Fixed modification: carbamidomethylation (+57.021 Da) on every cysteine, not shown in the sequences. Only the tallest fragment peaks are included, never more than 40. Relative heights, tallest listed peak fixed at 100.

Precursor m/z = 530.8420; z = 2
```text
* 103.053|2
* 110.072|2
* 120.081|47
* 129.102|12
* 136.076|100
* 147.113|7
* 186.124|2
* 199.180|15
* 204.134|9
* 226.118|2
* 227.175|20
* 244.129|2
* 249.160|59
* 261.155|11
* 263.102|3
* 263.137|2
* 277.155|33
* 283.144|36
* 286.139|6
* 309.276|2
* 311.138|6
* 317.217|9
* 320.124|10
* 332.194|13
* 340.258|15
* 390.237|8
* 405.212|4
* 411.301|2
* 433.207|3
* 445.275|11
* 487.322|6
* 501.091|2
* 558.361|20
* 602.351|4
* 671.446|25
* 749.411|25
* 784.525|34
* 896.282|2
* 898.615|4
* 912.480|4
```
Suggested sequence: YLIILLANK - firm, 99%
Calculated mass: 1059.6692 Da
Precursor mass error: +0.2 ppm
Backbone bonds with an ion: 7 of 8
Protein's organism: Drosophila melanogaster
Measured neutral mass: 1059.669 Da
Fragment annotation: 136.08 (imm. Y); 249.16 (a2); 784.53 (y7); 277.16 (b2); 671.45 (y6); 227.18 (int. LI); 558.36 (y5); 199.18 (int. LI-CO); 340.26 (int. LII); 332.19 (y3); 129.10 (y1-H2O); 261.16 (y2); 445.28 (y4); 390.24 (b3); 147.11 (y1); 244.13 (y2-NH3)
Another precursor seems to contribute: FYFDGLIGK (2+, m/z 530.28): 204.13 (y2); 311.14 (b2); 317.22 (y3); 487.32 (y5); 602.35 (y6); 912.48 (y8)

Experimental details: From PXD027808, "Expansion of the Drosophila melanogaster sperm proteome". Species: Drosophila melanogaster. Sample conditions: strain: w1118; material: sperm from seminal vesicles; time: 7 days old; medium: cornmeal medium. Cleaved with trypsin. Data were collected on Q Exactive.